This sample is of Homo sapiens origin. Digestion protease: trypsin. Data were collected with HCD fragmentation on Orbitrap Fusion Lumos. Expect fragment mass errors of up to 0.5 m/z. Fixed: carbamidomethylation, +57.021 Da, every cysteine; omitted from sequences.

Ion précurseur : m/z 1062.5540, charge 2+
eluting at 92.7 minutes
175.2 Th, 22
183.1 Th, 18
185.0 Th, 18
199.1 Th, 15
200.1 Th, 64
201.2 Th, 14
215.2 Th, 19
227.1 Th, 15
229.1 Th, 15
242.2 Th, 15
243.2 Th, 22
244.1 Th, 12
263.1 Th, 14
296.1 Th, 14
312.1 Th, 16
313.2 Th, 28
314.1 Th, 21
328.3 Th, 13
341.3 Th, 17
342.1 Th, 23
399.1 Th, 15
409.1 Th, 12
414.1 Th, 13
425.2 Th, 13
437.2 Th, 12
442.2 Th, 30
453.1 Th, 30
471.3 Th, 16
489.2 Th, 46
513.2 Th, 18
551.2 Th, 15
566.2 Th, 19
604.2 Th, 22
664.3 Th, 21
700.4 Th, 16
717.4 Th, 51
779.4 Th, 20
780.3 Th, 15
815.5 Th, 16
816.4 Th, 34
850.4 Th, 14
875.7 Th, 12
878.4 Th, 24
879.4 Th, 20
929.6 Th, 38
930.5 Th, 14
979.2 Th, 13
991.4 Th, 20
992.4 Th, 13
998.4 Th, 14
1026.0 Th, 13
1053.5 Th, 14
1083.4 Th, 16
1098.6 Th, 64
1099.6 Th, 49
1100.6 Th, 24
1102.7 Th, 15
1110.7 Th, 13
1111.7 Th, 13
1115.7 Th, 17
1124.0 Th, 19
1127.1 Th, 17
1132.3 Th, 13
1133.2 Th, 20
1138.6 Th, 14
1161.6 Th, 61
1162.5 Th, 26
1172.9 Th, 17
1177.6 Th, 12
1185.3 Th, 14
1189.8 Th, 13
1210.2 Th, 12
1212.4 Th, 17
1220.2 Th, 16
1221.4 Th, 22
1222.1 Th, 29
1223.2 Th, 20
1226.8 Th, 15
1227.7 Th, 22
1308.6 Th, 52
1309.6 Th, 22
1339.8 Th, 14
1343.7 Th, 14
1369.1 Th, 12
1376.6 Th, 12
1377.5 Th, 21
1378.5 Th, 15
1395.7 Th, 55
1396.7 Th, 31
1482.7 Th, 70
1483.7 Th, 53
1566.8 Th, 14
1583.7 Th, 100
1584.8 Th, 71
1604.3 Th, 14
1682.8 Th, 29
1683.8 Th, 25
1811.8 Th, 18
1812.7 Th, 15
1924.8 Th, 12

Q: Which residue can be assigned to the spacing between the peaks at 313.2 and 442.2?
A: The difference is 129.0, which corresponds to glutamate (E), residue mass 129.0.

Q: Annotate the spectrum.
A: y1 +R (175.2), y4 +NVT (489.2), y5 +D (604.2), y6 +I (717.4), y8 +LV (929.6), y10 +TM (1161.6), y12 +SF (1395.7), y13 +S (1482.7), y14 +T (1583.7), y15 +V (1682.8), y16 +E (1811.8), y17 +I (1924.8), b2 +AQ (200.1), b3 +I (313.2), b4 +E (442.2), b2-NH3 (183.1), b3-NH3 (296.1), b4-NH3 (425.2), b11-H2O (1177.6), a4 (414.1), a5 (513.2), y7 or b8 (816.4), y11 or b12 (1308.6), precursor-H2O 2+ (1053.5), y8 iso1 (930.5), y10 iso1 (1162.5), y12 iso1 (1396.7), y13 iso1 (1483.7), y14 iso1 (1584.8), y15 iso1 (1683.8), y16 iso1 (1812.7)

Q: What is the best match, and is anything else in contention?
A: AQIEVTSSFTMLVIDNVTR (confidence 99%)

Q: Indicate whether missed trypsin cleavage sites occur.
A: There are none.